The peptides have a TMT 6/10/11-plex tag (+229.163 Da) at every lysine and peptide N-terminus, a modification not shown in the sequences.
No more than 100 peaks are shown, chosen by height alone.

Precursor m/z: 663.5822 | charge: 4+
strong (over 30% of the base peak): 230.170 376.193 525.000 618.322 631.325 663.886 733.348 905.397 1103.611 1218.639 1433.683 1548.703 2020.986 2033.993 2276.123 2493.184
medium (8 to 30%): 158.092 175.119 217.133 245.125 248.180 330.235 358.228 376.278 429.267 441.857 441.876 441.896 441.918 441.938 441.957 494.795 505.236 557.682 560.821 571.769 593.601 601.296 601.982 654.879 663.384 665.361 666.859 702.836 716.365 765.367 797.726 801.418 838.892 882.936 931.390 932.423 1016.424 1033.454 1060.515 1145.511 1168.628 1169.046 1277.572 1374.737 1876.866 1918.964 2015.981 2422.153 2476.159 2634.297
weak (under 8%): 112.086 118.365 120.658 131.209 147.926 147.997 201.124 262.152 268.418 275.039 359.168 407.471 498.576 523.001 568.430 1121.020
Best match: QASDKDDRPFQGDDIENSR
Conf.: 0.99
Modifications: only the fixed ones | Elemental formula: C104[13C]8H177N31[15N]2O41 | Calculated monoisotopic mass: 2650.2989 Da | Bond coverage: 16 of 18 | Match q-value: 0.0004 | From protein: Afadin (AFDN, A0A8C0RDW1) | Organism: Canis lupus | Stretches of unproven order: S3-D4, P9-F10
Explained peaks: b14 (2033.99), y5 (618.32), y13 (1548.70), b6 (1103.61), cleaved tag (230.17), b7 (1218.64), y8 (905.40), y12 (1433.68), b16 (2276.12), y15 (2020.99), y3 (376.19), y6 (733.35), b4 (631.33), y11 (1277.57), b13 (1918.96), y1 (175.12), y18³⁺ (765.37), b1 (358.23), y4 (505.24), b14-H2O (2015.98), b15³⁺ (716.37), y1-NH3 (158.09), y9 (1033.45), b5²⁺ (494.80), b10-NH3²⁺ (801.42), y9-NH3 (1016.42), b2 (429.27), y2-NH3 (245.13), b8 (1374.74), y5-NH3 (601.30), b12³⁺ (601.98), a1 (330.24), y3-NH3 (359.17), y2 (262.15), imm(R-NH3) (112.09)

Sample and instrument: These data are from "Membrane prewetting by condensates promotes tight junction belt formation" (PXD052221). The material is from Canis lupus familiaris. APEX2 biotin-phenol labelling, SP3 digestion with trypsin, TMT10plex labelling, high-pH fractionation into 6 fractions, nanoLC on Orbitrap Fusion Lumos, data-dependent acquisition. Enzyme: trypsin. Analysis was carried out on Orbitrap Fusion Lumos.